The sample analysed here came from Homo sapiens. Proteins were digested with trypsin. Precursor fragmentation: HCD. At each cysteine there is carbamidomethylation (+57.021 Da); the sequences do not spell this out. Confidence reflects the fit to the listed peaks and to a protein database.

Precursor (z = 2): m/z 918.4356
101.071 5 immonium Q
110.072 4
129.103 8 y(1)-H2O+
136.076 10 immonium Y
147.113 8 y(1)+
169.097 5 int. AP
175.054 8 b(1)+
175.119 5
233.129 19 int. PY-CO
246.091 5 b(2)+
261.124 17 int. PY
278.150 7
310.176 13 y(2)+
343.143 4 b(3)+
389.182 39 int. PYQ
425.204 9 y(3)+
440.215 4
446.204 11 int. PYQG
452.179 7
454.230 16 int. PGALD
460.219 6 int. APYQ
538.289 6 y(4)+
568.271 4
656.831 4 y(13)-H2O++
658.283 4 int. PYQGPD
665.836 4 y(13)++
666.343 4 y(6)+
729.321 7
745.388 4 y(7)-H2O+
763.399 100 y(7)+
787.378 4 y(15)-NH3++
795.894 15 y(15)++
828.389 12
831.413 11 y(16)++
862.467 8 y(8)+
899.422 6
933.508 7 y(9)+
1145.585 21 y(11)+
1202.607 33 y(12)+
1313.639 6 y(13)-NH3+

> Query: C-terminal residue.
Lysine, K.

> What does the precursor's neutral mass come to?
Computed: 1834.857 Da. Method: (m/z − 1.00728) × 2.

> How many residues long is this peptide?
It contains 17 residues.

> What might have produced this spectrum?
[+43.0058]-MAPYQGPDAVPGALDYK
Chance of being right: 99%

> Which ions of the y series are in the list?
y1, y2, y3, y4, y6, y7, y8, y9, y11, y12, y13, y15 and y16.

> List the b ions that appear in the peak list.
b1, b2 and b3.

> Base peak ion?
For m/z 763.399, the assignment is y(7)+: the last 7 residues (PGALDYK), charge 1+.